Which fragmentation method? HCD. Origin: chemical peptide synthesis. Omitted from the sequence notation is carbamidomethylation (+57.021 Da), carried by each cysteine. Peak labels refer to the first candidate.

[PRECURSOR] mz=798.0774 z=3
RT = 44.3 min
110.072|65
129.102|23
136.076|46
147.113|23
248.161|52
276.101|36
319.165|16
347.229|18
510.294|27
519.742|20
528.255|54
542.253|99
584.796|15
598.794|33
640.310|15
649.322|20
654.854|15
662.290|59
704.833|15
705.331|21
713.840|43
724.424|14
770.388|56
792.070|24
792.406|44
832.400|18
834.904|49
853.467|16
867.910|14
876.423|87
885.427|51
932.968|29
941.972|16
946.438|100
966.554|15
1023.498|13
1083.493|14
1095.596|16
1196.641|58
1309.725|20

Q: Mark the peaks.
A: y1 = 147.113, y2 = 248.161, y3 = 347.229, y4 = 510.294, y6 = 724.424, y7 = 853.467, y8 = 966.554, y9 = 1095.596, y10 = 1196.641, y11 = 1309.725, b5 = 662.290, b7 = 832.400, b8 = 946.438, b9 = 1083.493, b9 2+ = 542.253, b10 2+ = 598.794, b11 2+ = 649.322, b12 2+ = 713.840, b13 2+ = 770.388, b14 2+ = 834.904, b15 2+ = 885.427, b16 2+ = 941.972, b17 2+ = 1023.498, y1-H2O = 129.102, b11-H2O 2+ = 640.310, b12-H2O 2+ = 704.833, b12-NH3 2+ = 705.331, b15-H2O 2+ = 876.423, b16-H2O 2+ = 932.968, prec-H2O 3+ = 792.070, prec-NH3 3+ = 792.406, imm H = 110.072, imm Y = 136.076

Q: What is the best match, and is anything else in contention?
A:
1. RNFEDLGNHLTELETIYVTK (confidence 99%)

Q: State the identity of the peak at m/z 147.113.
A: The identity of the m/z 147.113 peak is y1: the last residue (K), charge 1+.

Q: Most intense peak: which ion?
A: At m/z 946.438: b8, corresponding to the first 8 residues (RNFEDLGN), charge 1+.

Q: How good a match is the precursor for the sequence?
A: Using the theoretical m/z of 798.0763, one obtains an error of +1.4 ppm.

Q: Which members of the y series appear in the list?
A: y1, y2, y3, y4, y6, y7, y8, y9, y10 and y11.